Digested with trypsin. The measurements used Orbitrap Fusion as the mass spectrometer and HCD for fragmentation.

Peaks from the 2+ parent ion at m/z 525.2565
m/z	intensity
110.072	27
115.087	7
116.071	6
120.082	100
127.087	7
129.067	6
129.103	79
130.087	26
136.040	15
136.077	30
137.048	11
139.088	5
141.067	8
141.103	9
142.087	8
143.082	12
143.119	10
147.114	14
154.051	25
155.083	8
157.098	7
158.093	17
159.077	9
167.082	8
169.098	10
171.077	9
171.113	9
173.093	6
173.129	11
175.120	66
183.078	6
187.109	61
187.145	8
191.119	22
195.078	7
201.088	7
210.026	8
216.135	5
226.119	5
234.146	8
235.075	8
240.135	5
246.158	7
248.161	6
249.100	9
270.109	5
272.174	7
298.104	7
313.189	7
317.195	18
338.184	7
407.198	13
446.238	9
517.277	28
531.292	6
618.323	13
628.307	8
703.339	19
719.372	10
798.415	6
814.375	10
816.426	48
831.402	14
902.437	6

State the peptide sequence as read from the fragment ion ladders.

Taking the precursor at m/z 525.2565 with its charge of 2+, we get a neutral mass of 1048.498 Da.

From a start of water plus a proton (19.018), the y ions read from the C-terminal end:
y1 175.120: +156.102 = R
y2 246.158: +71.038 = A
y3 317.195: +71.037 = A
y4 446.238: +129.043 = E
y5 517.277: +71.039 = A
y6 703.339: +186.062 = E(+57.02)
y7 831.402: +128.063 = Q
y8 902.437: +71.035 = A
MH+ - last y ion: 147.07 = F

The matched peptide is FAQE[+57.0215]AEAAR, calculated mass 1048.494 Da.

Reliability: 90%
Labelled peaks:
- F immonium, 120.08
- y1, 175.12
- y5, 517.28
- a2, 191.12
- y6, 703.34
- y3, 317.20
- y1-NH3, 158.09
- y7, 831.40
- y7-H2O++, 407.20
- y7-NH3, 814.38
- y4, 446.24
- y2, 246.16
- y8, 902.44